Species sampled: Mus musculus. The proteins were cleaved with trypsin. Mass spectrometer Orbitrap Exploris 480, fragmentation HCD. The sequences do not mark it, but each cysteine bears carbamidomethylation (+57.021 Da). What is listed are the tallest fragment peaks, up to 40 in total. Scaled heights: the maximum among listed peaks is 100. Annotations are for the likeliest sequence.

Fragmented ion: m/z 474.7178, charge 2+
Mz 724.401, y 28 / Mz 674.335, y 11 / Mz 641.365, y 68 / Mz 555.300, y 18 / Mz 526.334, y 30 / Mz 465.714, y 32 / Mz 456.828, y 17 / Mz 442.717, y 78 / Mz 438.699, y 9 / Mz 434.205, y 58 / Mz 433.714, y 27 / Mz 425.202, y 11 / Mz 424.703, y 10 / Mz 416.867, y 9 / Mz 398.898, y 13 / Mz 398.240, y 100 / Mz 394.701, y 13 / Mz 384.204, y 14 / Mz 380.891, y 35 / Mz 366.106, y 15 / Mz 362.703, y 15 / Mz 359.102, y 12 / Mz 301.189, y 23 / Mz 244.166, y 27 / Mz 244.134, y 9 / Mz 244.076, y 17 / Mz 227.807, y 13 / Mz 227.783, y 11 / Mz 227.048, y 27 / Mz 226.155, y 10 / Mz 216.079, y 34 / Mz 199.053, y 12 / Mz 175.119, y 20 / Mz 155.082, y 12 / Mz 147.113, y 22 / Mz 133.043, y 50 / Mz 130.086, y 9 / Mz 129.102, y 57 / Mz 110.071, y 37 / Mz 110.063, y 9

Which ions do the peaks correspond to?
y1-H2O	129.102
y1-NH3	130.086
a1	133.043
y1	147.113
y2-H2O	226.155
b2-CH4SO	244.076
y2	244.166
y3	301.189
b3-CH4SO	359.102
y7-CH4SO^2	362.703
y7^2	394.701
y4	398.240
precursor-CH4SO^2	442.717
precursor-H2O^2	465.714
y5	526.334
y6	641.365
y7-CH4SO	724.401

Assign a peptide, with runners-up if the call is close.
CM[Oxidation]DKPGPK
Reliability: 0.99

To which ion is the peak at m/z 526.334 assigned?
The ion observed at m/z 526.334 is y5. It represents the last 5 residues (KPGPK), charge 1+.

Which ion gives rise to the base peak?
The ion observed at m/z 398.240 is y4. It represents the last 4 residues (PGPK), charge 1+.

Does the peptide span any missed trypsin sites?
Count: 0.